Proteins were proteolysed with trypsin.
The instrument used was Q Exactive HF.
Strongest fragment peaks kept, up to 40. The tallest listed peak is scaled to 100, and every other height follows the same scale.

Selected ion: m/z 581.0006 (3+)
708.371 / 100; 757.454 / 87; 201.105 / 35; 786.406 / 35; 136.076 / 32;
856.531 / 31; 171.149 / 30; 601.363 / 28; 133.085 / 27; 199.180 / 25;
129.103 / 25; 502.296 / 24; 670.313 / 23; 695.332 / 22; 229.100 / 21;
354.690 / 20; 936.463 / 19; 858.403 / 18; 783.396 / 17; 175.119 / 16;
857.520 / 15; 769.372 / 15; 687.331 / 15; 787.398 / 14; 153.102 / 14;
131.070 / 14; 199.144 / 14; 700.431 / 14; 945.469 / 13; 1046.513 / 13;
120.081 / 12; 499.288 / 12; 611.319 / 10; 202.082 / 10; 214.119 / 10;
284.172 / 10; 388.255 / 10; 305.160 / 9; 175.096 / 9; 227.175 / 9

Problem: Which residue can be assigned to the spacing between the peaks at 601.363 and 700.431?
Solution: gap=99.068; residue=valine (V); residue mass=99.068

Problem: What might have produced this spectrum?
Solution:
1. VVSNVSEAVVGVVNIQK (0.99)

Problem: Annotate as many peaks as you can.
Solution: 129.10 (y1-H2O), 171.15 (a2), 199.14 (b2), 388.26 (y3), 499.29 (b5), 502.30 (y4), 601.36 (y5), 700.43 (y6), 757.45 (y7), 769.37 (b8-NH3), 786.41 (b8), 856.53 (y8)

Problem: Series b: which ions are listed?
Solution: b2, b5 and b8.